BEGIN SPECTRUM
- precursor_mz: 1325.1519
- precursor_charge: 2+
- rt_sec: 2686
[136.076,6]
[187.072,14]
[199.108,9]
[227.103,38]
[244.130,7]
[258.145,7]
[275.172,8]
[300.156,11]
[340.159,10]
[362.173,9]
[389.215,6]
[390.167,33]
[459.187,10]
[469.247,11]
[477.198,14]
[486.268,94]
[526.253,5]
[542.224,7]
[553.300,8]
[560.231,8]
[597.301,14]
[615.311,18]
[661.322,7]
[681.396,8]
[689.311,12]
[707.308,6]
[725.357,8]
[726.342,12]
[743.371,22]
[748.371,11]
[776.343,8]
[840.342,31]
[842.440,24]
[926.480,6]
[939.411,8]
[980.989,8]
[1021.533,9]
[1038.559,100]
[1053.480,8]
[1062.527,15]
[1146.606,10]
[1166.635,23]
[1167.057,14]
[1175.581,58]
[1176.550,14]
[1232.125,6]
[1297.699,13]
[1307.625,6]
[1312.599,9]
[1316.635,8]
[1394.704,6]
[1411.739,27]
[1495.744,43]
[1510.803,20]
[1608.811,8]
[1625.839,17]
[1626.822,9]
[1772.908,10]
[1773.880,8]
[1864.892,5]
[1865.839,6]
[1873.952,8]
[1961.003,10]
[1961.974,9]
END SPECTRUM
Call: DALPEYSTFDVNMKPVVQEPNQK 99%
Mods: none | Theoretical neutral mass: 2648.2792 Da | Precursor mass error: +3.8 ppm | Explained intensity: 74% | Bonds covered: 17 of 22 | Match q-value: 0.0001 | From protein: Large ribosomal subunit protein bL19m (MRPL19, P49406) | Residues: 192-214 | Species: Homo sapiens | Neutral mass: 2648.289 Da
Peak labels: [(136.08, "immonium Y"), (187.07, "b2"), (199.11, "internal PE-CO"), (227.10, "internal PE"), (258.15, "y2-NH3"), (275.17, "y2"), (300.16, "b3"), (362.17, "internal FDV"), (389.22, "y3"), (390.17, "internal PEY"), (469.25, "y4-NH3"), (477.20, "internal PEYS"), (486.27, "y4"), (526.25, "b5"), (553.30, "internal PVVQE"), (597.30, "y5-H2O"), (615.31, "y5"), (661.32, "a6"), (689.31, "b6"), (725.36, "y6-H2O"), (726.34, "y6-NH3"), (743.37, "y6"), (776.34, "b7"), (842.44, "y7"), (980.99, "y17++"), (1021.53, "y9-NH3"), (1038.56, "y9"), (1062.53, "y18++"), (1167.06, "y20-NH3++"), (1175.58, "y20++"), (1232.13, "y21++"), (1297.70, "y11"), (1316.64, "precursor-NH3++"), (1394.70, "y12-NH3"), (1411.74, "y12"), (1510.80, "y13"), (1608.81, "y14-NH3"), (1625.84, "y14"), (1772.91, "y15"), (1873.95, "y16"), (1961.00, "y17")]

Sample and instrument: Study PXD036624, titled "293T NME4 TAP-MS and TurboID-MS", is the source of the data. The origin of the sample is Homo sapiens. Recorded for this sample: strain: HEK293T; material: cells; treatment: bait: NME4. Digest: trypsin. Spectra were acquired by HCD fragmentation; the instrument was Q Exactive HF.